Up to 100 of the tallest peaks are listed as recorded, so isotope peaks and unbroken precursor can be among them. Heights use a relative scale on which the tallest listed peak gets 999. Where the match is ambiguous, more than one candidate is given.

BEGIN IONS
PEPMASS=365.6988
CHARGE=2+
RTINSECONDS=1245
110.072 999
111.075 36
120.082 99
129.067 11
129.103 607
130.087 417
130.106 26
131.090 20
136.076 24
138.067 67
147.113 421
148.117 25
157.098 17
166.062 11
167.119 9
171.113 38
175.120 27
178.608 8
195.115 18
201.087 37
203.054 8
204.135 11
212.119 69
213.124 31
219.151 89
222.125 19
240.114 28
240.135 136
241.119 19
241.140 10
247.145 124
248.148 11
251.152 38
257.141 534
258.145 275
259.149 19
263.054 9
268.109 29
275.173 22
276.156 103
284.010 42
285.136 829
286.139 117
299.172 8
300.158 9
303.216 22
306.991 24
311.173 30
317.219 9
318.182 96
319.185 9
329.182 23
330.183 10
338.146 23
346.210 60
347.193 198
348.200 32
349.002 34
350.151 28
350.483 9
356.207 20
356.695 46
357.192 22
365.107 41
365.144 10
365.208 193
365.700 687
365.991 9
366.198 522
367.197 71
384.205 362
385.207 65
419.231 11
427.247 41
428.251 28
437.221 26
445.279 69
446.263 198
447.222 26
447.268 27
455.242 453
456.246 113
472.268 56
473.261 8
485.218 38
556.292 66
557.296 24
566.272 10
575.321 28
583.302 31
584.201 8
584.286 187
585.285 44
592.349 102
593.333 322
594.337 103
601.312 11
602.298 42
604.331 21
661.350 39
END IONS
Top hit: HFVAQ(+0.98)K (secure, 99%)
Molecular formula: C34H51N9O9
Monoisotopic mass: 729.3810 Da
Error: +2.8 ppm
Bond coverage: 5 of 5
Peak annotations:
mz,ion
110.072,H immonium
111.075,H immonium M+1
120.082,F immonium
129.103,y1-H2O
130.087,y1-NH3
130.106,y1-H2O M+1
131.090,y1-NH3 M+1
147.113,y1
148.117,y1 M+1
171.113,int VA
201.087,int AQ(+0.98)
219.151,int FV-CO
247.145,int FV
248.148,int FV M+1
257.141,a2
258.145,y2-H2O
259.149,y2-H2O M+1
276.156,y2
285.136,b2
286.139,b2 M+1
300.158,int VAQ(+0.98)
318.182,int FVA
319.185,int FVA M+1
329.182,y3-H2O
330.183,y3-H2O M+1
347.193,y3
348.200,y3 M+1
356.207,a3
356.695,p-H2O++
365.700,p++
366.198,p++ M+1
384.205,b3
385.207,b3 M+1
427.247,a4
428.251,y4-H2O
446.263,y4
447.268,y4 M+1
455.242,b4
456.246,b4 M+1
556.292,a5
557.296,a5 M+1
566.272,b5-H2O
584.286,b5
585.285,b5 M+1
593.333,y5
594.337,y5 M+1

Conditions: Sample origin: Homo sapiens. Enzymatic digestion was performed using trypsin. Fragmentation method: HCD.